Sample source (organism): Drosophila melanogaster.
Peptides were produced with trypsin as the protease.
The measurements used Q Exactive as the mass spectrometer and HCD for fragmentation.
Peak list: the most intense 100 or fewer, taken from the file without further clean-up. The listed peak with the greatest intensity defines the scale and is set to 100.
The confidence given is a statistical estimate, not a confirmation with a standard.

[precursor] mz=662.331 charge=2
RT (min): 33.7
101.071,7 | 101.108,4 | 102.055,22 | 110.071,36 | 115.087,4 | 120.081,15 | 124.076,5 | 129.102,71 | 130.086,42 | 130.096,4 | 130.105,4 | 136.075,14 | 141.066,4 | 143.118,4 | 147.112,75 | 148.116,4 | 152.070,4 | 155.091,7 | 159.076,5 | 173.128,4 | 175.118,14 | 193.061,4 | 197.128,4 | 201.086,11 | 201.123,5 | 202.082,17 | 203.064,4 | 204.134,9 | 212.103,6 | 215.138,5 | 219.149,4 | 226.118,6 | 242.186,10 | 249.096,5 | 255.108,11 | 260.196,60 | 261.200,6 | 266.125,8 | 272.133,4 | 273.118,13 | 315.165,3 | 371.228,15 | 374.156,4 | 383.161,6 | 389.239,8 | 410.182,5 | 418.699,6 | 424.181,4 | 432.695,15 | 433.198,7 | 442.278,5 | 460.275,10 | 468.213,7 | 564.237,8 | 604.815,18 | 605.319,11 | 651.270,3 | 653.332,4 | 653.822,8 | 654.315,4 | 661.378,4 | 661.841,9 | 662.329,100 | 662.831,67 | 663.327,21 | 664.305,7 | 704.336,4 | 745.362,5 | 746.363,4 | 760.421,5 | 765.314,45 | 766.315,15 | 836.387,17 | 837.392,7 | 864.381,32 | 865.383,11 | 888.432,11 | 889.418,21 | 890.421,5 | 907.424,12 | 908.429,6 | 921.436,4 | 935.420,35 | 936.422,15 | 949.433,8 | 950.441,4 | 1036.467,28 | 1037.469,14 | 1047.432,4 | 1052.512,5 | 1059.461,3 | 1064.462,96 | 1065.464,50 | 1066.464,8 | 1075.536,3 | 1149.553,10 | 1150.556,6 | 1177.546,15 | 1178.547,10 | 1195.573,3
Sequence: DRYESNVAELK, probability 0.99
Modifications: none | Molecular formula: C56H90N16O21 | Calculated mass: 1322.6466 Da | Intensity explained: 77% | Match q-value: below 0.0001 | From protein: Kinesin-like kinetochore motor protein CENP-meta (cmet, Q9NCG0) | Location: 1305-1315 | Order taken from the database: Y3-E4
Annotation:
| m/z | ion |
|---|---|
| 147.112 | y1 |
| 260.196 | y2 |
| 389.239 | y3 |
| 460.275 | y4 |
| 760.421 | y7 |
| 604.815 | y10^2 |
| 272.133 | b2 |
| 564.237 | b4 |
| 651.270 | b5 |
| 765.314 | b6 |
| 383.161 | b6^2 |
| 864.381 | b7 |
| 432.695 | b7^2 |
| 935.420 | b8 |
| 468.213 | b8^2 |
| 1064.462 | b9 |
| 1177.546 | b10 |
| 129.102 | y1-H2O |
| 130.086 | y1-NH3 |
| 242.186 | y2-H2O |
| 371.228 | y3-H2O |
| 255.108 | b2-NH3 |
| 374.156 | b6-H2O^2 |
| 424.181 | b7-NH3^2 |
| 1047.432 | b9-NH3 |
| 836.387 | a7 |
| 907.424 | a8 |
| 1036.467 | a9 |
| 1149.553 | a10 |
| 662.329 | p^2 |
| 201.086 | internal AE |
| 202.082 | internal SN |
| 101.108 | immonium K |
| 102.055 | immonium E |
| 136.075 | immonium Y |
| 130.105 | y1-H2O isotope |
| 148.116 | y1 isotope |
| 261.200 | y2 isotope |
| 433.198 | b7^2 isotope |
| 605.319 | y10^2 isotope |
| 662.831 | p^2 isotope |
| 663.327 | p^2 2nd isotope |
| 766.315 | b6 isotope |
| 837.392 | a7 isotope |
| 865.383 | b7 isotope |
| 908.429 | a8 isotope |
| 936.422 | b8 isotope |
| 1037.469 | a9 isotope |
| 1065.464 | b9 isotope |
| 1066.464 | b9 2nd isotope |
| 1150.556 | a10 isotope |
| 1178.547 | b10 isotope |